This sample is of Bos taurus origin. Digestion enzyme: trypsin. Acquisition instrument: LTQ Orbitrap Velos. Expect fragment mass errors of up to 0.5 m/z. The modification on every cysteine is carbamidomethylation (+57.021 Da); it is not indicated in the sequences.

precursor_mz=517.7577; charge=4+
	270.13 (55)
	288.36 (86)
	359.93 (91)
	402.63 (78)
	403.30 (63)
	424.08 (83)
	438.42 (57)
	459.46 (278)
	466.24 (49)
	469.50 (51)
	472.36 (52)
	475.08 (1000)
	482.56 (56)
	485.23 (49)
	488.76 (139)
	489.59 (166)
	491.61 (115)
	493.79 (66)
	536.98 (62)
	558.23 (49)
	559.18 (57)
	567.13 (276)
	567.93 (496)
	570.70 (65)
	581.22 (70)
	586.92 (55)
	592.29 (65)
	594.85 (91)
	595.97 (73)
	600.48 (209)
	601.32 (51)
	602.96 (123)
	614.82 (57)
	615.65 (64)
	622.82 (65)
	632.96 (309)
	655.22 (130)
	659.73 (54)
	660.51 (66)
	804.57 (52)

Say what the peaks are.
y2+ 288.36 | y3+ 403.30 | y11++ 602.96 | y17+++ 632.96 | b3+ 270.13 | y4-H2O+ 472.36 | b9-H2O++ 459.46 | y6-H2O+ or y16+++ 600.48

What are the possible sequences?
- DGPVRPQNAEEEKAGSDLR	99%

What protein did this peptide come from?
Zinc transporter SLC39A7 (SLC39A7, A0AAA9S3X9), residues 327 to 345; the same sequence is also encoded elsewhere (other genes: 1).